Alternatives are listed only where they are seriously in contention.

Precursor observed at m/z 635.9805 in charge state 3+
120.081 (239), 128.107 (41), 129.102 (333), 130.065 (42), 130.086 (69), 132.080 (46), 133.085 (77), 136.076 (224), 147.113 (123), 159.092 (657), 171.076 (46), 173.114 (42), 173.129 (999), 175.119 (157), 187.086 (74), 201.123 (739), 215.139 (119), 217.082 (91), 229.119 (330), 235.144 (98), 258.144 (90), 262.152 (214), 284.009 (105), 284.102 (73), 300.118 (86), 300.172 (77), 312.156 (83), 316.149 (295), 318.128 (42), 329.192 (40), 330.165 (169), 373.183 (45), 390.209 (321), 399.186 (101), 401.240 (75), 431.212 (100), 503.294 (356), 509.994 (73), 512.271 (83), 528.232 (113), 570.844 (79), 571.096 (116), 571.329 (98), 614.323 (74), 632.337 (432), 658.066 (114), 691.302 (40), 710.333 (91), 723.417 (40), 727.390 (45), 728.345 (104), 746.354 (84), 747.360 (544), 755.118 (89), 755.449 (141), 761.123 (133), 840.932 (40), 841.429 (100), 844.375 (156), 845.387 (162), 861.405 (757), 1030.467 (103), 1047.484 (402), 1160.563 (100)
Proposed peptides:
#1 SIDITSELWNDELQSR (very high, 99%)
Elemental formula: C81H128N22O31
Cleavages seen: 11 of 15
From protein: Breast cancer metastasis-suppressor 1-like protein (BRMS1L, Q5PSV4)
Residues: 174-189
Measured neutral mass: 1904.920 Da
Residues whose order the peaks leave open: S1-I2, I4-E7
Assignments: W immonium = 159.092, a2 = 173.129, y1 = 175.119, b2 = 201.123, int. IT = 215.139, int. SE = 217.082, int. ID = 229.119, y2 = 262.152, int. TSE-18 = 300.118, int. LW = 300.172, int. DIT-18 = 312.156, b3 = 316.149, int. TSE = 318.128, int. DIT = 330.165, y3-17 = 373.183, y3 = 390.209, y7^2 = 431.212, y4 = 503.294, b5-18 = 512.271, y5-18 = 614.323, y5 = 632.337, b7-18 = 728.345, b7 = 746.354, y6 = 747.360, b8-18 = 841.429, y7-17 = 844.375, y7 = 861.405, y8-17 = 1030.467, y8 = 1047.484, y9 = 1160.563

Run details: Biological source: Homo sapiens. Spectra were acquired by HCD fragmentation.